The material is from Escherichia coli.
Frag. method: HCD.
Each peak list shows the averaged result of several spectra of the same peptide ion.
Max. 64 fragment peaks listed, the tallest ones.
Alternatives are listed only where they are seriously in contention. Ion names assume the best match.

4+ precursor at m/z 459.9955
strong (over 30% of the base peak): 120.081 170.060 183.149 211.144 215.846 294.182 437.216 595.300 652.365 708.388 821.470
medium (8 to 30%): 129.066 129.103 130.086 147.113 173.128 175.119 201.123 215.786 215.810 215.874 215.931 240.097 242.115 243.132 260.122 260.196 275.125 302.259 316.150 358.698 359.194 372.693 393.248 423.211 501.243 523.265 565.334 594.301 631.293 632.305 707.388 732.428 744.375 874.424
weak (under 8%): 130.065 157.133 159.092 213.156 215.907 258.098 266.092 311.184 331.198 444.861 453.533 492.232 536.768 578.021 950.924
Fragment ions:
* 147.11 = y(1)
* 294.18 = y(2)
* 393.25 = y(3)
* 565.33 = y(5)
* 652.37 = y(6)
* 275.13 = b(2)
* 631.29 = b(5)
* 316.15 = b(5)(2+)
* 744.38 = b(6)
* 372.69 = b(6)(2+)
* 437.22 = b(7)(2+)
* 501.24 = b(8)(2+)
* 536.77 = b(9)(2+)
* 129.10 = y(1)-18
* 130.09 = y(1)-17
* 492.23 = b(8)-18(2+)
* 242.12 = int(STA-18)
* 260.12 = int(STA)
* 359.19 = int(STAV)
* 120.08 = imm. F
* 632.31 = b(5) isotope
Rank 1: HHLQDLEQALSTAVFK - 99%
Modifications: none
Elemental formula: C82H129N23O25
Theoretical neutral mass: 1835.9530 Da
Matched intensity: 32%
Backbone bonds with an ion: 11 of 15
Order not shown by the fragments: L3-D5, T12-A13